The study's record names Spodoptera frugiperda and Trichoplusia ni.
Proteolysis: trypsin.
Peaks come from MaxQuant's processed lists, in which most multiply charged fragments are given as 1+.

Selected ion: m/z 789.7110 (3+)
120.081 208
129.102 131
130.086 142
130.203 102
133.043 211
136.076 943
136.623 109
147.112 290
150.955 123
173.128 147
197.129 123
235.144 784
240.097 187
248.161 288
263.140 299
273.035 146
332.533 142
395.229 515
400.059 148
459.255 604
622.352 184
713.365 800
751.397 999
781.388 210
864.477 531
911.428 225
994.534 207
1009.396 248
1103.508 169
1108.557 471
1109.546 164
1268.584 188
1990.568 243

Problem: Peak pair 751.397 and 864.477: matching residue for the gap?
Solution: Peak-to-peak difference 113.080; matches leucine or isoleucine (L/I), residue mass 113.084.

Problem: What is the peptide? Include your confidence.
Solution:
* YVLEHAPTTSC(+57.02)DEIEQVFTK (very high)

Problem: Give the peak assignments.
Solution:
imm F	120.08
y1-H2O	129.10
y1-NH3	130.09
imm C(cam)	133.04
imm Y	136.08
y1	147.11
a2	235.14
y2	248.16
b2	263.14
y3	395.23
y5	622.35
b6	713.37
y6	751.40
y7	864.48
y9	1108.56
y10	1268.58

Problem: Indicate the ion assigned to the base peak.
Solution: The ion y6 gives the peak at m/z 751.397; it corresponds to the last 6 residues (EQVFTK), charge 1+.

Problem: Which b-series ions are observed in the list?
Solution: b2 and b6.

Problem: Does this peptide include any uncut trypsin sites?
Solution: No missed cleavages.

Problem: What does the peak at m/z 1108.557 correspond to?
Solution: The m/z 1108.557 peak is y9, meaning the last 9 residues (DEIEQVFTK), charge 1+.